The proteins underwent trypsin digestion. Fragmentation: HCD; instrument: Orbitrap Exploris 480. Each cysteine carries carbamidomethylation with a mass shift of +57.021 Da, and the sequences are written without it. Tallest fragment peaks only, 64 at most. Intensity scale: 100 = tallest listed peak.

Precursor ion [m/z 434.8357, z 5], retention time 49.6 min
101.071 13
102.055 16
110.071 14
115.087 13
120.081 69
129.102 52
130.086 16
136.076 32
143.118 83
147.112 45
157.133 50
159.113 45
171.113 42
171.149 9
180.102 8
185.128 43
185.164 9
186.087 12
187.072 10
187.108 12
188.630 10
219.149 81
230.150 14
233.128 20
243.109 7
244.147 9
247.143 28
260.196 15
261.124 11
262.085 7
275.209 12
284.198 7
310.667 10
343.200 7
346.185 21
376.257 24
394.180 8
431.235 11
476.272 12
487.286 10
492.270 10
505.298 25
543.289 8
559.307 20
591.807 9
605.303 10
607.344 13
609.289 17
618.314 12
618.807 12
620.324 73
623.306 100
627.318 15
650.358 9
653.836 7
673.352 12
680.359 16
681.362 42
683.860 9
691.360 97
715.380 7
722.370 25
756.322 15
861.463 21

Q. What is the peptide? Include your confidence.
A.
  IAVVHDKTPYGQGLADETKK 99%

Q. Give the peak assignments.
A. y6 (691.36), y5 (620.32), y1-H2O (129.10), a2 (157.13), y1 (147.11), b2 (185.13), imm Y (136.08), y4 (505.30), y3 (376.26), y6²⁺ (346.19), y8 (861.46), y1-NH3 (130.09), imm E (102.06), imm H (110.07), imm Q (101.07), y2 (275.21), y6-H2O (673.35), y8²⁺ (431.24), y5²⁺ (310.67), y11²⁺ (605.30), y4-H2O (487.29), y3²⁺ (188.63), y4-H2O²⁺ (244.15), b13²⁺ (683.86), p⁴⁺ (543.29), b3 (284.20), y12²⁺ (653.84), int(GQG) (243.11)

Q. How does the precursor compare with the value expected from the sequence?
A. The mass error is -0.4 ppm, as the calculated m/z is 434.8359.

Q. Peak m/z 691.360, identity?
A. The signal at m/z 691.360 is annotated y6: the last 6 residues (ADETKK), charge 1+.